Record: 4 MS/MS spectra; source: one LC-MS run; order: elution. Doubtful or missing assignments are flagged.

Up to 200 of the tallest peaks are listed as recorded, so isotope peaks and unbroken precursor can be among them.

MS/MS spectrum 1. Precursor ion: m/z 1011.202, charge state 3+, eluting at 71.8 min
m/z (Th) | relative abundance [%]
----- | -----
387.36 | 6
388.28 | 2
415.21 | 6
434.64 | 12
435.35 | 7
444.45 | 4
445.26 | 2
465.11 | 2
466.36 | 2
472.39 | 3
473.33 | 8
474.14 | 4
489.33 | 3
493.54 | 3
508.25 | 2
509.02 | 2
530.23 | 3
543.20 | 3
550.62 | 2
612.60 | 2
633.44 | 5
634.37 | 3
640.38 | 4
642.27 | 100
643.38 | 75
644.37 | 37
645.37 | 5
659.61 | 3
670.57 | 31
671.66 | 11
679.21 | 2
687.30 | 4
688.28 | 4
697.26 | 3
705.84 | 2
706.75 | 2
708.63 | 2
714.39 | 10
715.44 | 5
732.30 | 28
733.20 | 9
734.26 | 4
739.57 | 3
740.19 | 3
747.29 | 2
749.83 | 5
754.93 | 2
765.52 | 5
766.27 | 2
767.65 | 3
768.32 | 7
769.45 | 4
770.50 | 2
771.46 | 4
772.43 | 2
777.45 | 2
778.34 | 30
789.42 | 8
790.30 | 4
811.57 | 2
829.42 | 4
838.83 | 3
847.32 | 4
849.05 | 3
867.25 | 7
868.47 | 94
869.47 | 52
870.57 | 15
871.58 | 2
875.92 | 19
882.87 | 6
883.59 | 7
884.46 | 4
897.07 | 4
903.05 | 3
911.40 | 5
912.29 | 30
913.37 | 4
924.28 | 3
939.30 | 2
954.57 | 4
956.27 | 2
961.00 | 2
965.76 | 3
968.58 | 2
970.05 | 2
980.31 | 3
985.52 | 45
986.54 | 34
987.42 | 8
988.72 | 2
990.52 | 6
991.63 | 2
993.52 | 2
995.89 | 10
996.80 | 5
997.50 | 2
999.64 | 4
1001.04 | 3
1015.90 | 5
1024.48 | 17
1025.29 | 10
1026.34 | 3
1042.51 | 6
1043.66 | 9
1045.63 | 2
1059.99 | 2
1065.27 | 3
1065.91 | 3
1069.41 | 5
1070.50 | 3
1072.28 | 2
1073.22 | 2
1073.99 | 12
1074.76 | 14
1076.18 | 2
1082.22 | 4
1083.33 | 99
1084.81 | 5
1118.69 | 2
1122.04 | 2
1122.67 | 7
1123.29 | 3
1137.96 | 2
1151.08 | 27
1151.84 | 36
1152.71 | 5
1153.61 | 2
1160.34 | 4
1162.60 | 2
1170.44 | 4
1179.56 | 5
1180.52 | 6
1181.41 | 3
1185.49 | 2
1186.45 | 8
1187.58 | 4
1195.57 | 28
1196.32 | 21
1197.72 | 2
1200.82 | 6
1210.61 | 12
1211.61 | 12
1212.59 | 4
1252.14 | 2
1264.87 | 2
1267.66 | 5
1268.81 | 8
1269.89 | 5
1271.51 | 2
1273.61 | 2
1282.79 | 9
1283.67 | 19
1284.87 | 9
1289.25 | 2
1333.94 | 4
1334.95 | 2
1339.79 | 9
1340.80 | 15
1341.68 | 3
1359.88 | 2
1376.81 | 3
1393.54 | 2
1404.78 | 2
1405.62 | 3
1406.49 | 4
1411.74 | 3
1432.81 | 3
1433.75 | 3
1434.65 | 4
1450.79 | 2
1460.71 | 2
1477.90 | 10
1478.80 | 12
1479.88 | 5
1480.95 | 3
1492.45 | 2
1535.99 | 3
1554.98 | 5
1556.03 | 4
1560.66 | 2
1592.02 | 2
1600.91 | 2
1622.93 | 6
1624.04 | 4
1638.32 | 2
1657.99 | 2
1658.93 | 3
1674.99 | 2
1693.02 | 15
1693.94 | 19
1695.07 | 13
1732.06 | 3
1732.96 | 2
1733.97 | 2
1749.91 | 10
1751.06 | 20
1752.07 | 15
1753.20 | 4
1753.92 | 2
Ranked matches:
* (+229.16)-GSDGSVGPVGPAGPIGSAGPP(+15.99)GFPGAP(+15.99)GPK(+229.16) | 60%
* (+229.16)-GSDGSVGPVGPAGPIGSAGP(+15.99)PGFPGAP(+15.99)GPK(+229.16) | 10%
* other | 30%
Positional isomers that this scan does not fully resolve.
Ions assigned (top candidate): y11++ at 642.27, y7 at 868.47, y4 at 643.38, y7 13C at 869.47, b9 at 985.52, y4 13C at 644.37, b9 13C at 986.54, y12++ at 670.57, y15++ at 778.34, b26++ at 1195.57, b6 at 732.30, b19++ at 875.92, b10-H2O or y21++ at 1024.48, b15 13C at 1478.80, b12 at 1210.61, b15 at 1477.90, y5 at 714.39, y20++ at 995.89, b19 at 1749.91, b6 13C at 733.20, y12 at 1339.79, y11 at 1282.79, y2 at 473.33, b7 at 789.42, b10 at 1042.51, y5 13C at 715.44, b13 at 1267.66, b7 13C at 790.30, y6 at 771.46, b3 at 489.33, y6 13C at 772.43

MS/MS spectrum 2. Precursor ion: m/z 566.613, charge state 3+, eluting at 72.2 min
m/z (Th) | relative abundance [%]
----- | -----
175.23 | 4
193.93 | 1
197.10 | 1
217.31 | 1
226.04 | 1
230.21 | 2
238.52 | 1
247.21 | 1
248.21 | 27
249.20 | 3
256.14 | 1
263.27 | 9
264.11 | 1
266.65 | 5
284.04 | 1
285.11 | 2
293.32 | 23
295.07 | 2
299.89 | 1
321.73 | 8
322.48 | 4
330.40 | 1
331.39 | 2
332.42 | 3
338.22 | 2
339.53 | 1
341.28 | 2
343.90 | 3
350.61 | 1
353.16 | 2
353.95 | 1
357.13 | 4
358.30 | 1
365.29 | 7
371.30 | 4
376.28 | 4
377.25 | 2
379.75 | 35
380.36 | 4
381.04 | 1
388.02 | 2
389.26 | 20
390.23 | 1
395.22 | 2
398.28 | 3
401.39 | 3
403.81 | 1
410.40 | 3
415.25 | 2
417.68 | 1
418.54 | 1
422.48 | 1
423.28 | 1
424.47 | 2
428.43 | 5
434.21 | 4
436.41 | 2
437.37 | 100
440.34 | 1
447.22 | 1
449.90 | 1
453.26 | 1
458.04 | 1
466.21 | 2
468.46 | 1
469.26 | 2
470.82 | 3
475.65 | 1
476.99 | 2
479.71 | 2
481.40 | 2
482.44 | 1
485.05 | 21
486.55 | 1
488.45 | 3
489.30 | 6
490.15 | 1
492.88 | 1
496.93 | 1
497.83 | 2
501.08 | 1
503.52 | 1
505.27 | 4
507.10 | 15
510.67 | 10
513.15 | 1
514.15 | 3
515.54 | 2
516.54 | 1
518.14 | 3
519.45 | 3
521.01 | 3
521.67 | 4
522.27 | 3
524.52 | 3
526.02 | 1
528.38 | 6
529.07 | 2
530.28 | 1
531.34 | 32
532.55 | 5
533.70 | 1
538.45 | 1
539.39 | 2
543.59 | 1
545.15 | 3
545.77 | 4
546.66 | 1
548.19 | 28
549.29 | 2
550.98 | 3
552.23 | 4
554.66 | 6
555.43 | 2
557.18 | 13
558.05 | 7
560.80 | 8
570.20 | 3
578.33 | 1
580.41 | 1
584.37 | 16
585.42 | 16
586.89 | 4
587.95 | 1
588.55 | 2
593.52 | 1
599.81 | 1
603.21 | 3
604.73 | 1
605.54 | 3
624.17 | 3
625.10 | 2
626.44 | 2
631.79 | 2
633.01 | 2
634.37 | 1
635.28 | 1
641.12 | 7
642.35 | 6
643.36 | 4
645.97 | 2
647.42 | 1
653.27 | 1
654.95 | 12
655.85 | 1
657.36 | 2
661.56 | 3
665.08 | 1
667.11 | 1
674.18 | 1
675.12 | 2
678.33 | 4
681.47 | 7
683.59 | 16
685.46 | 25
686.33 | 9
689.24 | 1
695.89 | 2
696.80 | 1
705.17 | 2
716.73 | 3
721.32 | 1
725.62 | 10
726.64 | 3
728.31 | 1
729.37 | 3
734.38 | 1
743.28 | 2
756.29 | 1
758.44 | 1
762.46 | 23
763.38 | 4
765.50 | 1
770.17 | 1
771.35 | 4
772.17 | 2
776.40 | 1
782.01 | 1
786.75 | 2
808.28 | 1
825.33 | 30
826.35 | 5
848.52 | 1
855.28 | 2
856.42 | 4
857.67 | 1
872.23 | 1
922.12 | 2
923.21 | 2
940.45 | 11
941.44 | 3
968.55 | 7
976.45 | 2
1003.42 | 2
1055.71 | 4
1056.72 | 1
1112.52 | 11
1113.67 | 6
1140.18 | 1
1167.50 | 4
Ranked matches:
* (+229.16)-RAWDDFFPGSDR | 99%
Ions assigned: b5++ at 437.37, b4++ at 379.75, y5 at 531.34, y7 at 825.33, b11++ at 762.46, b7++ at 584.37, y8 at 940.45, b6++ at 510.67, y7 13C at 826.35, b7 at 1167.50, y6 at 678.33, y1 at 175.23, y4 at 434.21, y8 13C at 941.44

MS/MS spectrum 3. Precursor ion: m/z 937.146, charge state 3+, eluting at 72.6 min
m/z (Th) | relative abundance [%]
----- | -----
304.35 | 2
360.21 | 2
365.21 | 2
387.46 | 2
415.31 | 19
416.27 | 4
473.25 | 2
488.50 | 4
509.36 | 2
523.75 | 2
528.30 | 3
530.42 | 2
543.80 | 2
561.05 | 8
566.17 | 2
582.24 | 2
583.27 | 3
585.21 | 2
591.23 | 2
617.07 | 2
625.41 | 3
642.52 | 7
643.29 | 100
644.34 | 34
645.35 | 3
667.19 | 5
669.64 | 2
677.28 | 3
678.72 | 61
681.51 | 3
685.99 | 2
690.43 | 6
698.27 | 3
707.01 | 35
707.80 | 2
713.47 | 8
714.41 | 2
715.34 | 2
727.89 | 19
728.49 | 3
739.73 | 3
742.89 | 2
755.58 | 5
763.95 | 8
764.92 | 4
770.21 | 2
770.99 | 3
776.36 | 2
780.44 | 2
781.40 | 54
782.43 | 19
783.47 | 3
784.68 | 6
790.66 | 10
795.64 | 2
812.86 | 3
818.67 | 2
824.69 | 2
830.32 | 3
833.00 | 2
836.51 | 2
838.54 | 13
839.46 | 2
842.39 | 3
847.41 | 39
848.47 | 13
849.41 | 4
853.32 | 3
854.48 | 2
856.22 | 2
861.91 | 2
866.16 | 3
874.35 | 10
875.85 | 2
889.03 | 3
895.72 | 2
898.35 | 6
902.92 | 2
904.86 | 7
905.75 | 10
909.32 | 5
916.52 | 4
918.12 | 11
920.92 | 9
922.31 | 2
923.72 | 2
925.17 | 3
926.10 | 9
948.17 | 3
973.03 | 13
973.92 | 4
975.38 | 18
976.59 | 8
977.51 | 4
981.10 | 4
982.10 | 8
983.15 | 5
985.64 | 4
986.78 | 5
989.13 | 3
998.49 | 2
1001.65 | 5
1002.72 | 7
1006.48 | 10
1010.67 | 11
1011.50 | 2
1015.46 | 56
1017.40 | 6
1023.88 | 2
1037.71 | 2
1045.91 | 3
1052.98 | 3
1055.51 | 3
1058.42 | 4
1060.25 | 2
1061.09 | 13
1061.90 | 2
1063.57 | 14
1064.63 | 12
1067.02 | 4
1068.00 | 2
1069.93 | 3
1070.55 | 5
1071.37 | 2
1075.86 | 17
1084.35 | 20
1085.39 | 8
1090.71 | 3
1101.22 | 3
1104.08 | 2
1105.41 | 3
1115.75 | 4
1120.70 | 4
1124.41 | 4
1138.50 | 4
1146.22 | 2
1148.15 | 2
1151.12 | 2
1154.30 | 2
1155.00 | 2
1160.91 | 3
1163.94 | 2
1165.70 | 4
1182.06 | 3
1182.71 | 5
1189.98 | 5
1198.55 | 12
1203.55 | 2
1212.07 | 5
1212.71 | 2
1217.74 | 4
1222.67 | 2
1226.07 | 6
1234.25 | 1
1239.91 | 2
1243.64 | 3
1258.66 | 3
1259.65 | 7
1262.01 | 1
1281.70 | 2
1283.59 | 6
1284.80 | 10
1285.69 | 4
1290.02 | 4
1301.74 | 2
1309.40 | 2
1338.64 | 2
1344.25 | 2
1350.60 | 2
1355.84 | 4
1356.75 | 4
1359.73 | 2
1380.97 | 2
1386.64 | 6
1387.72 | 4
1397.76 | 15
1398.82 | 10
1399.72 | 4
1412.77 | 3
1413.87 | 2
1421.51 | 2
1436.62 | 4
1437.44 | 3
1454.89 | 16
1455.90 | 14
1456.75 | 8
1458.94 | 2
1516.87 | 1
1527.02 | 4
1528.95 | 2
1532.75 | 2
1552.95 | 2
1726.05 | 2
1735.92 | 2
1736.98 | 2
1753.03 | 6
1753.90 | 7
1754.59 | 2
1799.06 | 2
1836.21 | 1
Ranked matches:
* (+229.16)-GQP(+15.99)GPVGPQGYNGPP(+15.99)GLQGFP(+15.99)GLQGR | 70%
* other | 30%
Ions assigned: y6 at 643.29, y13++ at 678.72, y20++ at 1015.46, b6 at 781.40, y8 at 847.41, y14++ at 707.01, y6 13C at 644.34, b20++ at 1084.35, b6 13C at 782.43, b2 at 415.31, b13++ at 727.89, y9 at 975.38, b13 at 1454.89, b12 at 1397.76, b13 13C at 1455.90, b9 at 1063.57, y8 13C at 848.47, b7 at 838.54, b18-H2O++ at 973.03, y24++ at 1198.55, b19++ at 1010.67, b17++ at 918.12, y17++ at 874.35, y7 at 790.66, b12 13C at 1398.82, y15++ at 763.95, b11 at 1283.59, y13 at 1355.84, b10 at 1120.70, b2 13C at 416.27, y13 13C at 1356.75, y12 at 1258.66, y14 at 1412.77, b3 at 528.30, b4 at 585.21, y14 13C at 1413.87, b7 13C at 839.46, y4 at 473.25

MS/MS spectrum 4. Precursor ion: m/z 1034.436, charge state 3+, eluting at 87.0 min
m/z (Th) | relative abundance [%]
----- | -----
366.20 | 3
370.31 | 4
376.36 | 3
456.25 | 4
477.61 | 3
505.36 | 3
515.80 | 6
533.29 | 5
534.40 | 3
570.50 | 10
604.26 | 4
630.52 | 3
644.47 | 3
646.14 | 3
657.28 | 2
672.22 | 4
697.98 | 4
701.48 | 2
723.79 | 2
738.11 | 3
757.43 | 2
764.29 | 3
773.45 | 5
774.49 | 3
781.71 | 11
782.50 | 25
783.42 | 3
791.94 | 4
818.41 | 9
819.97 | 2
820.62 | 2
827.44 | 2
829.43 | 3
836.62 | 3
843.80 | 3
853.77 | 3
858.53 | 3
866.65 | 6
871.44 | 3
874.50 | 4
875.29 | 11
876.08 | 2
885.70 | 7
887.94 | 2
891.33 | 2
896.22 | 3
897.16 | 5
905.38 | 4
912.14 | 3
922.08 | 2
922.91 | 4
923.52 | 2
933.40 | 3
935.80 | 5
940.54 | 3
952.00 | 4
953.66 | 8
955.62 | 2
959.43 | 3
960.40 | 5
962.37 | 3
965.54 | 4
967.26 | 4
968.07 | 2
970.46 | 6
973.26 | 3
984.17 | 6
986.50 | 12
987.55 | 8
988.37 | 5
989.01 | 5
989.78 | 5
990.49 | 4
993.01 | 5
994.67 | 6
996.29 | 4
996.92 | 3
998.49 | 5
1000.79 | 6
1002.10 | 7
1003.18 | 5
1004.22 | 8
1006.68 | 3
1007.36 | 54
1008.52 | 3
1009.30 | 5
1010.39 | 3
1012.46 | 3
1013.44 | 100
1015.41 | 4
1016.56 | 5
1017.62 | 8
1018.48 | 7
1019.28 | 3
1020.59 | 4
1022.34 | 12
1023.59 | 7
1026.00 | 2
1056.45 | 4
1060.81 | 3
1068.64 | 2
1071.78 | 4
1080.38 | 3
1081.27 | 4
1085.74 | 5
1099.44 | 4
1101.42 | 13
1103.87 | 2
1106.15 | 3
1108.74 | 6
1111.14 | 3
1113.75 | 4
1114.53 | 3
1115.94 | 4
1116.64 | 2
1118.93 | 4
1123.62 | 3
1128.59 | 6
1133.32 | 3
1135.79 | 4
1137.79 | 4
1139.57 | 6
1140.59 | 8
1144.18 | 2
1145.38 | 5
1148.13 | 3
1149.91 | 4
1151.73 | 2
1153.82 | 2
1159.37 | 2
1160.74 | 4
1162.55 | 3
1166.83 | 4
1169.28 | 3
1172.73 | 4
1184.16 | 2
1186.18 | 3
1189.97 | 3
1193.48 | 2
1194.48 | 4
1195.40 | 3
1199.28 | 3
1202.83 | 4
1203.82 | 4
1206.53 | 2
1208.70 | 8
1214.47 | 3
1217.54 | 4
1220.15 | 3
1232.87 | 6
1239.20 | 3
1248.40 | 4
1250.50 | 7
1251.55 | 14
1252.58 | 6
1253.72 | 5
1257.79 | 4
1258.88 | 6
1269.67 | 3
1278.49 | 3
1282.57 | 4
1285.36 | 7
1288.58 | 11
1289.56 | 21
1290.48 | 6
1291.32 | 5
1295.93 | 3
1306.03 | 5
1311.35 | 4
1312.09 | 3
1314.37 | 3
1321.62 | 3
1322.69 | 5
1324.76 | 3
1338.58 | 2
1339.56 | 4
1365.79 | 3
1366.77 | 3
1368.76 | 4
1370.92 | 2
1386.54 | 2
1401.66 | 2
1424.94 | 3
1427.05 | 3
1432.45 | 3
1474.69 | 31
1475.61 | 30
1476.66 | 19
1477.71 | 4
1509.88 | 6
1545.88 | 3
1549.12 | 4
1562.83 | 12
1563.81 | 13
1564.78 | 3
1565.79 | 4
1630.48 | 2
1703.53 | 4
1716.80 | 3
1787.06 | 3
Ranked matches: unknown

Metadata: The sample comes from Homo sapiens. Protein digestion was performed with trypsin. Recorded with CID fragmentation (instrument: Orbitrap Fusion Lumos). Fragments were measured at unit resolution, so match them within 0.5 m/z.